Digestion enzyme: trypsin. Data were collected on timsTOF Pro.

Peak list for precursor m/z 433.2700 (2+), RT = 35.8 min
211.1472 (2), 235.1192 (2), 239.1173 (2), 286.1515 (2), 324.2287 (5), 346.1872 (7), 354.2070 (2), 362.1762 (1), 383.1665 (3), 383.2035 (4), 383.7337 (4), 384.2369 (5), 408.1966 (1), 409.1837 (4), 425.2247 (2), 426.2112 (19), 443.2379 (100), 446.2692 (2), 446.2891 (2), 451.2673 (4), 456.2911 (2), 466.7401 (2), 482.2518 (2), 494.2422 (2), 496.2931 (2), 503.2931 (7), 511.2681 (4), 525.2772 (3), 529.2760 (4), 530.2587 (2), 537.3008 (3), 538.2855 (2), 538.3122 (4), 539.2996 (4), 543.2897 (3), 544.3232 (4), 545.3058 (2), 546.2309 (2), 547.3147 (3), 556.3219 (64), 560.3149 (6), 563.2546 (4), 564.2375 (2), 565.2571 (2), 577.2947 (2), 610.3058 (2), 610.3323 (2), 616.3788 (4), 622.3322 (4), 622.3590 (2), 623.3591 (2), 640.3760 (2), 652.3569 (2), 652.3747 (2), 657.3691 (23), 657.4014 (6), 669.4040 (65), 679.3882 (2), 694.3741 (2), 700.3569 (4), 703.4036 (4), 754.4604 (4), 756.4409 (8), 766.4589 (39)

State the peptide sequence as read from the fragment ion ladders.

The precursor's neutral mass is 864.525 Da, given m/z 433.2700 and charge 2+.

Series: y; read from: C-terminus; start: water plus a proton (19.018):
y(n) 346.1872: +327.1694 = a stretch that the mass alone does not identify
y(n) 443.2379: +97.0507 = P
y(n) 556.3219: +113.0840 = L/I
y(n) 669.4040: +113.0821 = L/I
y(n) 766.4589: +97.0549 = P
Delta mass, final y ion to intact peptide (MH+): 99.07 = V

These steps get as far as VPLLP[327.1694 Da], leaving the gaps open. Leu and Ile weigh the same, so both are written L.

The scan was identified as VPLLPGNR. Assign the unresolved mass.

Gap 327.1694 -> GNR (327.166)
Peptide mass: 864.518 Da (calculated).

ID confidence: 99%
Peaks accounted for: internal-PLL = 324.2287, y3 = 346.1872, y7++ = 383.7337, y4-H2O = 425.2247, y4-NH3 = 426.2112, y4 = 443.2379, y5-NH3 = 539.2996, y5 = 556.3219, y6-NH3 = 652.3747, y6 = 669.4040, y7 = 766.4589